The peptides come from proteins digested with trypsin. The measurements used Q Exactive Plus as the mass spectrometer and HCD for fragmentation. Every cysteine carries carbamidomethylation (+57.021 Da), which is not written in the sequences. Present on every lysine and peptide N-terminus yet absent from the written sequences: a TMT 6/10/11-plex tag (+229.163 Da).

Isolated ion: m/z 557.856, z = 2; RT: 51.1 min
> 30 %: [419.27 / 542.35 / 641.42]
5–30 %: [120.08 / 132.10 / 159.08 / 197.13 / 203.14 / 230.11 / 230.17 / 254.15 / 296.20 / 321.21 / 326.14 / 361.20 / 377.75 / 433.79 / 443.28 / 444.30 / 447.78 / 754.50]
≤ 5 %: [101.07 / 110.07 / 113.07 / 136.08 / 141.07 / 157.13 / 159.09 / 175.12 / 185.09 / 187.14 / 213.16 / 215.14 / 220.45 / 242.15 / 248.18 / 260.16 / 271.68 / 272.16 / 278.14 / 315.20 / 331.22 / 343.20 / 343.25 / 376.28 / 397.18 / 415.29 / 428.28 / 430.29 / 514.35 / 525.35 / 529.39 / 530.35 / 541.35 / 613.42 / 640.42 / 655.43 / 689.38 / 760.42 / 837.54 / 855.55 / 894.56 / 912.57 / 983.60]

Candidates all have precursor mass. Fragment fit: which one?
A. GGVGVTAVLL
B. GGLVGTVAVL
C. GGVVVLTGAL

C

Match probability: 99%
Fragment annotation:
mz,ion
132.10,y1
203.14,y2
260.16,y3
443.28,b3
542.35,b4
641.42,b5
754.50,b6
855.55,b7
912.57,b8
983.60,b9
242.15,y3-18
343.20,y4-18
837.54,b7-18
894.56,b8-18
415.29,a3
514.35,a4
613.42,a5
141.07,internal TG-18
159.08,internal TG
187.14,internal LT-28
197.13,internal LT-18
213.16,internal VL
215.14,internal LT
230.11,internal TGA
254.15,internal LTG-18
272.16,internal LTG
230.17,tag ion